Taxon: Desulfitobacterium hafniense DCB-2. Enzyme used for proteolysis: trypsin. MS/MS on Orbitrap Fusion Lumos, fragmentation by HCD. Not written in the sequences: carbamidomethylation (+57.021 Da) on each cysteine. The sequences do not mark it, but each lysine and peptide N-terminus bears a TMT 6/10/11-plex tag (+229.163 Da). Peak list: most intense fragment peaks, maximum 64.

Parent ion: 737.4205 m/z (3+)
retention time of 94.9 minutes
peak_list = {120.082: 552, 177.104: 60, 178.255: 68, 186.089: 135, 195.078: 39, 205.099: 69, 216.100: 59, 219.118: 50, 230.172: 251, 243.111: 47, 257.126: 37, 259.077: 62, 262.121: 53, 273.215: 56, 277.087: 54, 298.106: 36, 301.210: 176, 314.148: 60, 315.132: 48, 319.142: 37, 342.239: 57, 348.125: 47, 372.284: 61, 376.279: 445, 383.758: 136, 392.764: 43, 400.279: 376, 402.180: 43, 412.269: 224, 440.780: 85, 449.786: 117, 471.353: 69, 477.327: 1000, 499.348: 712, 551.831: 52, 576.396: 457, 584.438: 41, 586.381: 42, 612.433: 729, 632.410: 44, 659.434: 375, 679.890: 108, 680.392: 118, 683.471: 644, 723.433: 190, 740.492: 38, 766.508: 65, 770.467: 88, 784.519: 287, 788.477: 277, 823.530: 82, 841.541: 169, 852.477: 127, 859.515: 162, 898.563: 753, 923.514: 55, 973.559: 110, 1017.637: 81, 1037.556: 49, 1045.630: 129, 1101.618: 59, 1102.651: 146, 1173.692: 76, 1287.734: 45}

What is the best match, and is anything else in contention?
AVVLATGGFGANAEM[Oxidation]VTK
Match probability: 99%
Lower-ranked matches: none

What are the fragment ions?
477.327 y_2; 898.563 b_8; 612.433 b_4; 499.348 b_3; 683.471 b_5; 120.082 immonium F; 576.396 y_3; 376.279 y_1; 400.279 b_2; 659.434 y_4-64; 784.519 b_6; 788.477 y_5-64; 230.172 whole tag; 723.433 y_4; 301.210 b_1; 841.541 b_7; 859.515 y_6-64; 1102.651 b_10; 186.089 internal AN; 1045.630 b_9; 852.477 y_5; 973.559 y_7-64; 823.530 b_7-18; 1017.637 a_9; 1173.692 b_11; 471.353 a_3; 205.099 internal GF; 766.508 b_6-18; 259.077 internal EM[Oxidation]-18; 372.284 a_2; 177.104 internal GF-28; 314.148 internal GANA; 1101.618 y_9-64; 216.100 internal TGG; 273.215 a_1; 923.514 y_6; 277.087 internal EM[Oxidation]; 262.121 internal GGF; 1037.556 y_7; 315.132 internal NAE; 348.125 internal AEM[Oxidation]; 243.111 internal GAN; 1287.734 b_12; 584.438 a_4; 257.126 internal ANA; 319.142 internal GGFG

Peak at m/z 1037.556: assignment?
mz=1037.556; ion=y_7; description=the last 7 residues (NAEMVTK), charge 1+

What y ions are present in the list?
y1, y2, y3, y4, y5, y6 and y7.

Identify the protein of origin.
Urocanate reductase (Dhaf_4309, B8FUP4), residues 224 to 241.

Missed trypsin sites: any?
Zero.